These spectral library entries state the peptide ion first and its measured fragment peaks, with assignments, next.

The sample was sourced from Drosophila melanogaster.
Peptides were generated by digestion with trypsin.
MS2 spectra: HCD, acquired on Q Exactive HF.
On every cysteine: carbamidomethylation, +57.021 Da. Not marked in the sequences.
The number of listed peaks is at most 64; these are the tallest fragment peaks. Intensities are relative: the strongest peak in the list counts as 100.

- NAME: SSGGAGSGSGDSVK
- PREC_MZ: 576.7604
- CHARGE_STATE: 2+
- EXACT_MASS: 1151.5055
m/z | intensité (%) | attribution
---: | ---: | ---:
84.081 | 6 | immonium K-NH3
86.097 | 6 | 
101.072 | 5 | internal-GA-CO
102.055 | 7 | 
126.121 | 4 | 
126.185 | 4 | 
126.204 | 4 | 
129.066 | 21 | internal-GA
129.103 | 26 | y1-H2O
130.087 | 14 | y1-NH3
141.066 | 8 | 
145.061 | 4 | internal-SG
147.077 | 36 | a2
147.113 | 32 | y1
154.243 | 6 | 
157.062 | 18 | b2-H2O
175.072 | 23 | b2
175.119 | 16 | 
184.073 | 5 | internal-SGG-H2O
186.087 | 7 | internal-GGA
201.088 | 4 | 
202.083 | 13 | internal-SGG
214.083 | 21 | b3-H2O
218.149 | 13 | 
218.496 | 46 | 
218.523 | 46 | 
234.145 | 5 | 
254.147 | 4 | 
258.146 | 5 | 
271.105 | 7 | b4-H2O
273.121 | 6 | internal-SGGA
273.968 | 4 | 
276.155 | 5 | 
289.115 | 18 | b4
305.182 | 5 | 
324.131 | 6 | 
332.158 | 6 | a5
333.215 | 16 | y3
342.144 | 8 | b5-H2O
355.071 | 4 | 
360.154 | 8 | b5
376.219 | 4 | 
382.139 | 4 | 
388.185 | 6 | y9-H2O^2
394.212 | 4 | 
432.240 | 6 | 
432.308 | 5 | 
448.239 | 5 | y4
480.721 | 5 | y12-H2O^2
505.265 | 15 | y5
558.320 | 8 | 
559.295 | 23 | 
592.297 | 7 | y6
611.248 | 4 | 
649.316 | 49 | y7
736.344 | 34 | y8
737.361 | 14 | 
775.369 | 6 | y9-H2O
793.370 | 100 | y9
864.410 | 25 | y10
865.425 | 6 | 
921.425 | 15 | y11
978.438 | 31 | y12
979.462 | 14 | 
//
Est. probability: 99%

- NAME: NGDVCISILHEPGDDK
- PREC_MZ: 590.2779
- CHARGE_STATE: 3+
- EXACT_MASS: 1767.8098
m/z | intensité (%) | attribution
---: | ---: | ---:
129.102 | 24 | y1-H2O
130.086 | 21 | y1-NH3
133.044 | 8 | immonium C(cam)
136.076 | 35 | 
147.112 | 22 | y1
155.045 | 15 | b2-NH3
172.071 | 37 | b2
175.119 | 34 | 
183.113 | 15 | 
183.149 | 29 | 
197.128 | 7 | 
200.140 | 69 | 
201.124 | 21 | 
207.113 | 63 | 
211.144 | 27 | 
220.111 | 58 | 
226.118 | 8 | 
228.134 | 16 | 
230.077 | 20 | 
235.107 | 67 | 
243.096 | 26 | 
244.168 | 11 | 
246.127 | 37 | 
251.148 | 12 | 
253.045 | 7 | 
260.106 | 7 | 
262.140 | 45 | y2
267.108 | 8 | 
270.072 | 8 | b3-NH3
272.171 | 8 | 
287.099 | 29 | b3
356.179 | 100 | 
380.194 | 7 | internal-LHE
418.725 | 20 | 
451.270 | 8 | internal-SILH
477.294 | 50 | 
516.314 | 20 | 
525.272 | 7 | 
531.240 | 70 | y5
552.317 | 16 | 
555.778 | 14 | y10^2
580.317 | 18 | 
580.789 | 8 | 
612.314 | 14 | y11^2
642.274 | 20 | y6-H2O
644.371 | 14 | 
660.289 | 23 | y6
679.411 | 7 | 
692.332 | 27 | y12^2
699.385 | 43 | 
735.405 | 7 | 
743.445 | 38 | 
797.342 | 30 | y7
829.398 | 7 | 
836.436 | 18 | 
837.444 | 20 | 
853.426 | 13 | 
910.419 | 26 | y8
953.583 | 58 | 
1023.504 | 14 | y9
1110.546 | 32 | y10
1223.620 | 8 | y11
1721.137 | 7 | 
1722.483 | 7 | 
//
Est. probability: 99%